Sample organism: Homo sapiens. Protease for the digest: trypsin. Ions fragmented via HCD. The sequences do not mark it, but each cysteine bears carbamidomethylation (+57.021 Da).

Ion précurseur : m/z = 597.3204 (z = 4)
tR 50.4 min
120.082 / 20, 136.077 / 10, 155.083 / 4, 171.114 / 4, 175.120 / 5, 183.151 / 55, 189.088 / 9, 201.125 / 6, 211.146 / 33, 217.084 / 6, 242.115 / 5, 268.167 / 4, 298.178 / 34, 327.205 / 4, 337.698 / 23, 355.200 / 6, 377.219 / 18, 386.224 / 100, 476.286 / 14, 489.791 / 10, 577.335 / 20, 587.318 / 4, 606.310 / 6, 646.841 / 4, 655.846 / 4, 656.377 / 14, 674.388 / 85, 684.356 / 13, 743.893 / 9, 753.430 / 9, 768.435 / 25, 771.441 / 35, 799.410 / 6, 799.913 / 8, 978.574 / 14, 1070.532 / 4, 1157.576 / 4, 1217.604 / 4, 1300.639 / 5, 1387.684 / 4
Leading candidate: PISPGLSYASHTVGFTPPTSLTR
Posterior probability: 90%
Competing matches: none
Modified residues: none
Calculated monoisotopic mass: 2385.2329 Da
Error: +8.2 ppm
Intensity explained: 86%
Bonds covered: 10 of 22
Organism: Homo sapiens
Marked peaks: 386.224 y7++, 674.388 y6, 183.151 a2, 771.441 y7, 298.178 b3, 211.146 b2, 337.698 y6++, 577.335 y5, 120.082 imm(F), 377.219 b4-H2O, 656.377 y6-H2O, 476.286 y4, 684.356 b14++, 136.077 imm(Y), 189.088 TS internal, 753.430 y7-H2O, 799.913 b16-H2O++ isotope, 201.125 IS internal, 355.200 ISPG internal, 606.310 b12++, 799.410 b16-H2O++, 242.115 SPG internal, 175.120 y1, 171.114 GL internal, 268.167 PGL internal, 155.083 PG internal, 646.841 b13-H2O++, 655.846 b13++